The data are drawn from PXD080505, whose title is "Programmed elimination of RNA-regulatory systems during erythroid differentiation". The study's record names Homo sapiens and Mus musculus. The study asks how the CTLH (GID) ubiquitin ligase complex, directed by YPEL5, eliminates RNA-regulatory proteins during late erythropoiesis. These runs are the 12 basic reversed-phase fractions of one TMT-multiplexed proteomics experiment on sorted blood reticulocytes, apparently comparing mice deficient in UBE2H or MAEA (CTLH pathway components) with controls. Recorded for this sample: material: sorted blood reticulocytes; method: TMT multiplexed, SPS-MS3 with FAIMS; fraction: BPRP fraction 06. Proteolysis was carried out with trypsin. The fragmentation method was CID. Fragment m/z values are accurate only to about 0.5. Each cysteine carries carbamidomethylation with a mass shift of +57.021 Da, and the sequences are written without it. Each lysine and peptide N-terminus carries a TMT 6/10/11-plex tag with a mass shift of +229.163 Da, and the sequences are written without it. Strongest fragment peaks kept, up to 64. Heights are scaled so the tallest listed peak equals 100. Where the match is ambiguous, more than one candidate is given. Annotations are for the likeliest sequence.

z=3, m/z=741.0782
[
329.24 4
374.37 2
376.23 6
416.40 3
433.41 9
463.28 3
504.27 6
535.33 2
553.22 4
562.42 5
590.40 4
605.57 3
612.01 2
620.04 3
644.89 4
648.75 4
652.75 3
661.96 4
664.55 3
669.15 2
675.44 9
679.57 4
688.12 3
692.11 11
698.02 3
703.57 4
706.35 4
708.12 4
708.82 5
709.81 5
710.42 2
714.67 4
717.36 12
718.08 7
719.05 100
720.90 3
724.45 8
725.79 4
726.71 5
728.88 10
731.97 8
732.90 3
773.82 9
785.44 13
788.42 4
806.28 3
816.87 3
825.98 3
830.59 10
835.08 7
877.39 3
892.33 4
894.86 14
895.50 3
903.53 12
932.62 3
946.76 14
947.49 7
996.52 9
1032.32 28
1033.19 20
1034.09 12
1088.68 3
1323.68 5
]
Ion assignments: 376.23 is y1 +K; 433.41 is y2 +G; 562.42 is y3 +E; 675.44 is y4 +L; 788.42 is y5 +L; 785.44 is y14^2; 835.08 is y15^2 +V; 903.53 is y16^2 +H; 946.76 is y17^2 +S; 329.24 is b1 +V; 553.22 is b3 +SH; 717.36 is b13^2; 773.82 is b14^2 +L; 830.59 is b15^2 +L; 535.33 is b3-18; 894.86 is b16^2 or y16-18^2
Proposed peptides:
* VSHVSTGGGASLELLEGK plus a sodium ion in place of a proton (+21.982 Da), site not determined | 90%
Observed mass: 2220.213 Da